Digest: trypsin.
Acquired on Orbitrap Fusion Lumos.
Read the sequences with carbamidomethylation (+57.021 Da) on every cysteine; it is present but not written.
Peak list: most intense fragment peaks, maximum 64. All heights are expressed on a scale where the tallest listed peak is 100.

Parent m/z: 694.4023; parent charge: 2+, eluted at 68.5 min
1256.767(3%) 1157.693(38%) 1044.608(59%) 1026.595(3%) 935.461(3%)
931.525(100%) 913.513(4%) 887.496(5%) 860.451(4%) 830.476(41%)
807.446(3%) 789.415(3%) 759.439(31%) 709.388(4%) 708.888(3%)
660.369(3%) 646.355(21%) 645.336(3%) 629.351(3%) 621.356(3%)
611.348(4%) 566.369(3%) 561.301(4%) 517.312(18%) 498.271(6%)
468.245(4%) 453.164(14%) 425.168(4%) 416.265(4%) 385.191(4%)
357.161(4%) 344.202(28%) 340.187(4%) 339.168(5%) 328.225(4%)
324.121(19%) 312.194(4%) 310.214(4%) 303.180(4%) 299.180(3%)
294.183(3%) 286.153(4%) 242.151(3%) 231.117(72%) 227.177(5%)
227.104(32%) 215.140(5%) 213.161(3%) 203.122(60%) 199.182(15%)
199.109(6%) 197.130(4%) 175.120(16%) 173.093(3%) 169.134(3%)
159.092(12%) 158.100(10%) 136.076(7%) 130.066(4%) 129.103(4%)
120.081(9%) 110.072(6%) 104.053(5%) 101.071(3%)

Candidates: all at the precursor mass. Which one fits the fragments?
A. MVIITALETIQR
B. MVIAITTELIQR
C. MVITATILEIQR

MVIITALETIQR, labeled A.

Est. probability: 0.99
Peak identities:
175.120,y1
303.180,y2
416.265,y3
517.312,y4
646.355,y5
759.439,y6
830.476,y7
931.525,y8
1044.608,y9
1157.693,y10
1256.767,y11
231.117,b2
344.202,b3
286.153,y2-17
913.513,y8-18
1026.595,y9-18
203.122,a2
173.093,int. TA
197.130,int. IT-18
199.182,int. II-28
213.161,int. VI
215.140,int. IT
227.177,int. II
242.151,int. IQ
310.214,int. IIT-18
328.225,int. IIT
101.071,imm Q
104.053,imm M
Likely co-fragmented peptide: KRGPEEEHLGLLGPVIWAEVGDTIR, 4+, precursor 693.63. Ions: y5 561.301, y6 660.369, y7 789.415, y8 860.451